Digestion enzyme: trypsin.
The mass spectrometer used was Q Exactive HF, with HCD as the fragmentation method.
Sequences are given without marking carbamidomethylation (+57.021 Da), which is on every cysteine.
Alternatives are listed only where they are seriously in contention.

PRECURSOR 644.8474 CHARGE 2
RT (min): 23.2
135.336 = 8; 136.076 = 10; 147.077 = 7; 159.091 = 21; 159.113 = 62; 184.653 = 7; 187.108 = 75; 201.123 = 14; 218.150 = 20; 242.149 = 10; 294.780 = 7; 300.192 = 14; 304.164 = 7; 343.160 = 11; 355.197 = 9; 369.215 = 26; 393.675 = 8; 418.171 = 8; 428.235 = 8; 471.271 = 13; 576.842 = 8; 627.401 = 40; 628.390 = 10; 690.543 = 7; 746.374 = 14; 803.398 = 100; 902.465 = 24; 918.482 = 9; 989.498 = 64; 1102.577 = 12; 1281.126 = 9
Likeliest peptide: SVISVGTGTSGPAR
Assignment confidence: fairly high
Runners-up: -
Modifications: none
Monoisotopic mass: 1287.6783 Da
Error: +1.5 ppm
Intensity explained: 65%
Cleavages seen: 5 of 13
Order taken from the database: S1-V2, T7-R14
Labelled peaks: 803.398 = y9 | 187.108 = b2 | 989.498 = y11 | 159.113 = a2 | 369.215 = b4-H2O | 902.465 = y10 | 201.123 = int. IS | 746.374 = y8 | 300.192 = b3 | 1102.577 = y12 | 343.160 = int. TSGP